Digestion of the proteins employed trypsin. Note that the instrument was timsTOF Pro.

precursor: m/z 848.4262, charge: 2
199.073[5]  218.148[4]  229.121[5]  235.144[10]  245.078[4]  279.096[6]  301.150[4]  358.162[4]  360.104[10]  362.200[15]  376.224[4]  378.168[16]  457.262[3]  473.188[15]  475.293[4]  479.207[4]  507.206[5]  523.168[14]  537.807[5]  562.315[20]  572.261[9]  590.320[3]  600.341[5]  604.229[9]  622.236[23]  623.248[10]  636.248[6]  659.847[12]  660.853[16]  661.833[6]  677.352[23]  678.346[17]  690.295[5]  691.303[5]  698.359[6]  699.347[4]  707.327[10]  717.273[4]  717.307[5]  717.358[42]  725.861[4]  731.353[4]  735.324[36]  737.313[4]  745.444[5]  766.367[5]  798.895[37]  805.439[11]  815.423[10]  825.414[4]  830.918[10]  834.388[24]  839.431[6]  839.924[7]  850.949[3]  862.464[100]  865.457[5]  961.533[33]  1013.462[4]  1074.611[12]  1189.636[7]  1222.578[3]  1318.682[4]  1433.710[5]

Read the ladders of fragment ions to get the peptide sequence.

Precursor at m/z 848.4262 and 2+, hence neutral mass 1694.838 Da.

The y ions, taken from the C-terminus, build up from water plus a proton (19.018):
y2 218.148: +199.130 = possibly A + K (order not shown)
y4 362.200: +144.052 = possibly G + S (order not shown)
y5 475.293: +113.093 = L/I
y6 562.315: +87.022 = S
y7 677.352: +115.037 = D
y8 805.439: +128.087 = K
y9 862.464: +57.025 = G
y10 961.533: +99.069 = V
y11 1074.611: +113.078 = L/I
y12 1189.636: +115.025 = D
y13 1318.682: +129.046 = E
y14 1433.710: +115.028 = D
Delta mass, final y ion to intact peptide (MH+): 262.14 = possibly V + Y (order not shown)

b series read N-terminus first; origin at a proton (1.007):
b? 378.168: +377.161 = a gap that this step does not resolve
b? 507.206: +129.038 = E
b? 622.236: +115.030 = D
b? 735.324: +113.088 = L/I
b? 834.388: +99.064 = V

That gives [262.14]DEDLVGKDSL[144.052][199.130]; these steps do not settle the rest. L = Leu or Ile.

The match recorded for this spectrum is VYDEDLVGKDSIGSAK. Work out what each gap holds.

The gap of 262.14 is VY, calculated 262.132.
The gap of 144.052 is GS, calculated 144.053.
The gap of 199.130 is AK, calculated 199.132.
The whole peptide comes to 1694.836 Da, against 1694.838 measured.

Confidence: high, 99%
Annotation:
m/z 218.15: y2+
m/z 235.14: a2+
m/z 245.08: int(DE)
m/z 279.10: int(YD)
m/z 301.15: int(GKD)
m/z 358.16: int(EDL)
m/z 360.10: int(DED)
m/z 362.20: y4+
m/z 378.17: b3+
m/z 473.19: int(DEDL)
m/z 475.29: y5+
m/z 507.21: b4+
m/z 523.17: int(YDED)
m/z 537.81: y11++
m/z 562.32: y6+
m/z 604.23: b5-H2O+
m/z 622.24: b5+
m/z 659.85: y13++
m/z 677.35: y7+
m/z 707.33: a6+
m/z 717.31: b6-H2O+
m/z 717.36: y14++
m/z 731.35: b14-NH3++
m/z 735.32: b6+
m/z 766.37: b15-H2O++
m/z 798.90: y15++
m/z 805.44: y8+
m/z 834.39: b7+
m/z 839.43: p-H2O++
m/z 839.92: p-NH3++
m/z 862.46: y9+
m/z 961.53: y10+
m/z 1074.61: y11+
m/z 1189.64: y12+
m/z 1318.68: y13+
m/z 1433.71: y14+